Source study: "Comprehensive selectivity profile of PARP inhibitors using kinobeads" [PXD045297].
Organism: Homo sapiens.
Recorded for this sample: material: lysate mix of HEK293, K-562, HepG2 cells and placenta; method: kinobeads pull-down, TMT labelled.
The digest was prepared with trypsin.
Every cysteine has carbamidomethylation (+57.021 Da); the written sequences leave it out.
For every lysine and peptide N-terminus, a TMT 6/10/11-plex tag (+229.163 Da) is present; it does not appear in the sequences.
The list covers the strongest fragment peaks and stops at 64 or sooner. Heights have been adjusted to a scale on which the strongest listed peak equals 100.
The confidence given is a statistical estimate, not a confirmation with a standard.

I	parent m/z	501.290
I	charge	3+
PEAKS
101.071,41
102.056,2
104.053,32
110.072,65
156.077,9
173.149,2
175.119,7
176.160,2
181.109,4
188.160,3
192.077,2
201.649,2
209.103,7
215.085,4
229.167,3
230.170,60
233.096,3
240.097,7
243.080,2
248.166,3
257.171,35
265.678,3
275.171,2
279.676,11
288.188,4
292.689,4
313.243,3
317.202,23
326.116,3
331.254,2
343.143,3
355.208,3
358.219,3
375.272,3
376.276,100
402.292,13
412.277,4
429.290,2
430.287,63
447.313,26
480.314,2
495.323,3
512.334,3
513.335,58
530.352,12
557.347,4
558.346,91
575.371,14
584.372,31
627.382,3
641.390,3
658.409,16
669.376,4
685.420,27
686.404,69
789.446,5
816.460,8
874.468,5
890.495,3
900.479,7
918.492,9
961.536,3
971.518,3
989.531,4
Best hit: SLQQMTAHK 0.99
Chemical formula: C59[13C]8H114N16[15N]2O18S; Monoisotopic mass: 1500.8488 Da; Share of listed intensity explained: 84%; Bond coverage: 8 of 8; Source protein: Serine/threonine-protein kinase TBK1 (TBK1, Q9UHD2); Location: 315-323; Specificity: one end was not made by the enzyme; Order not shown by the fragments: none
Ions assigned:
376.28 y(1)
513.34 y(2)
257.17 y(2)++
584.37 y(3)
292.69 y(3)++
685.42 y(4)
816.46 y(5)
317.20 b(1)
430.29 b(2)
558.35 b(3)
686.40 b(4)
918.49 b(6)
989.53 b(7)
495.32 y(2)-H2O
412.28 b(2)-H2O
669.38 b(4)-NH3
900.48 b(6)-H2O
971.52 b(7)-H2O
402.29 a(2)
530.35 a(3)
658.41 a(4)
890.50 a(6)
961.54 a(7)
181.11 internal AH-CO
209.10 internal AH
215.09 internal MT-H2O
233.10 internal MT
101.07 Imm-Q
104.05 Imm-M
110.07 Imm-H
230.17 intact tag